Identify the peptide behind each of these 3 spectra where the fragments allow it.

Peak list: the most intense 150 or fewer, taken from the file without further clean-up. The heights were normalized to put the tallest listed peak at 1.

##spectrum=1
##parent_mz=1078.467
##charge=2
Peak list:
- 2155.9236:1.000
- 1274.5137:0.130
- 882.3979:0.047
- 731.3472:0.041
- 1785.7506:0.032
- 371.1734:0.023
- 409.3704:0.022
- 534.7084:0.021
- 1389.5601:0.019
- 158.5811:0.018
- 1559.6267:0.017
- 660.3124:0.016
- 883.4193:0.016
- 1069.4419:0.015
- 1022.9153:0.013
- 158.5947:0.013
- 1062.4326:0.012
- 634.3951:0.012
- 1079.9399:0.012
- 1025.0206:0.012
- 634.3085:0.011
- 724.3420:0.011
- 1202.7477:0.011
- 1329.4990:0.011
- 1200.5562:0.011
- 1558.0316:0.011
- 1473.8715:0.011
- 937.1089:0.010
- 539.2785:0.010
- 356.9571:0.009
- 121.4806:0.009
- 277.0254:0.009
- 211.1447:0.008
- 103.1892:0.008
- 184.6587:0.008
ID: LPC(+57.02)PEGLDPDTDDAPEVC(+57.02)R (very likely)
PTMs: carbamidomethylation on C3 and carbamidomethylation on C18 | Formula: C88H138N24O35S2 | Neutral mass: 2154.919 Da
Peaks accounted for: 2155.9236 -> precursor, 1274.5137 -> y11, 882.3979 -> b8, 731.3472 -> y6, 1785.7506 -> y16, 371.1734 -> b3, 1389.5601 -> y12, 660.3124 -> y5, 1069.4419 -> precursor-H2O++, 1062.4326 -> y9, 211.1447 -> b2

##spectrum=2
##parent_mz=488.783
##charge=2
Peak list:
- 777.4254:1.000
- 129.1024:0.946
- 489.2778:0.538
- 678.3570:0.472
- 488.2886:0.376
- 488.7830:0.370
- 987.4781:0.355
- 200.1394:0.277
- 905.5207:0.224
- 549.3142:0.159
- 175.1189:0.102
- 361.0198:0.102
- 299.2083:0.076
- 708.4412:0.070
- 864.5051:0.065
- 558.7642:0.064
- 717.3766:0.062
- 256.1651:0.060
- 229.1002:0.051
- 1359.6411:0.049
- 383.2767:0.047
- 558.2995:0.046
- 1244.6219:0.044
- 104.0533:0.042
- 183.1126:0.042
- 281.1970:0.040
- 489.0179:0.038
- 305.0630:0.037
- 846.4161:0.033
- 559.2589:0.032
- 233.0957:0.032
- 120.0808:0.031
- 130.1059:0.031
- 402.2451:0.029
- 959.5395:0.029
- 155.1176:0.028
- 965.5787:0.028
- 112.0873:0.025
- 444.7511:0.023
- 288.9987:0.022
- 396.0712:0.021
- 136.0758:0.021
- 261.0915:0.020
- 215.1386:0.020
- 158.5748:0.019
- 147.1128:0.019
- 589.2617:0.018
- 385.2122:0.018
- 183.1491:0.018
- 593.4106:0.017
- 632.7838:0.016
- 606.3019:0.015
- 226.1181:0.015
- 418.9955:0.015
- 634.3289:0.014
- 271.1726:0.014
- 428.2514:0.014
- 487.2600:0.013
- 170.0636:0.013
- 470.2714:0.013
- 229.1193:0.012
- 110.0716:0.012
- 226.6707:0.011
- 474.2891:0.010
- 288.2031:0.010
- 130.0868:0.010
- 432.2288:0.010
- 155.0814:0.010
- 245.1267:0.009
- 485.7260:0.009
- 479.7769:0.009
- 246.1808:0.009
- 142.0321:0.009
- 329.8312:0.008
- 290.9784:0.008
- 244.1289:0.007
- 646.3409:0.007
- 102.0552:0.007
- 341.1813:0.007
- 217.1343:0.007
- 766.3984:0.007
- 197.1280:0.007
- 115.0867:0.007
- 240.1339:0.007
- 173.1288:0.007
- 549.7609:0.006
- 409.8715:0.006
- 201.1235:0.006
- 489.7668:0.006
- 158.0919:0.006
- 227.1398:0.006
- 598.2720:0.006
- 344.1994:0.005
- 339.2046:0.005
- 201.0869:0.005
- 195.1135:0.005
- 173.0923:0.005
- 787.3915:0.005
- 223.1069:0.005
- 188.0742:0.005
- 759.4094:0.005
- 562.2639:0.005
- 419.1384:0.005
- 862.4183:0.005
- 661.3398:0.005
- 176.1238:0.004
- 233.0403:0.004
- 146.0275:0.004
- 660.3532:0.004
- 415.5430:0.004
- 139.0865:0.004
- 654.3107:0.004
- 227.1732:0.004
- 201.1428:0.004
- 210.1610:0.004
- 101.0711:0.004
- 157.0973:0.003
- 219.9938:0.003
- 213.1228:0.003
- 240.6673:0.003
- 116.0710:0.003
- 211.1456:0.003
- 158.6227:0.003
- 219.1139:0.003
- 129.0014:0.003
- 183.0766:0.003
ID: AKVEFNIR (near certain)
PTMs: none | Formula: C44H73N13O12 | Neutral mass: 975.551 Da
Peaks accounted for: 777.4254 -> y6, 678.3570 -> y5, 488.7830 -> precursor++, 200.1394 -> b2, 905.5207 -> y7, 549.3142 -> y4, 175.1189 -> y1, 299.2083 -> b3, 183.1126 -> b2-NH3, 281.1970 -> b3-H2O, 120.0808 -> imm(F), 402.2451 -> y3, 112.0873 -> imm(R-NH3), 444.7511 -> y7-NH3++, 428.2514 -> b4, 229.1193 -> int VE, 288.2031 -> y2, 479.7769 -> precursor-H2O++, 102.0552 -> imm(E), 201.1235 -> int VE-CO, 158.0919 -> y1-NH3, 759.4094 -> y6-H2O, 176.1238 -> y1 13C, 660.3532 -> y5-H2O, 201.1428 -> b2 13C

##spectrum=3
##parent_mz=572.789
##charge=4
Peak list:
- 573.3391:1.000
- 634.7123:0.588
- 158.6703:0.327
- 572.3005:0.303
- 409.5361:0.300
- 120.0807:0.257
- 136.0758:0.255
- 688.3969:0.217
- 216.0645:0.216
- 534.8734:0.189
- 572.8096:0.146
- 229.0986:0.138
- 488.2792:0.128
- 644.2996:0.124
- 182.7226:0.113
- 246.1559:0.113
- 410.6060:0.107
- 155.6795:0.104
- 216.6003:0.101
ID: EMNEFIHKEQNSLSLLEAR (toss-up)
Neutral mass: 2287.127 Da
Peaks accounted for: 120.0807 -> imm(F), 688.3969 -> y6, 488.2792 -> y4, 246.1559 -> y2

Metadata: The sample comes from Homo sapiens. The proteins underwent trypsin digestion. Source instrument: Q Exactive Plus. Multiply charged fragments may be listed at their singly charged m/z, since the data were charge-deconvoluted.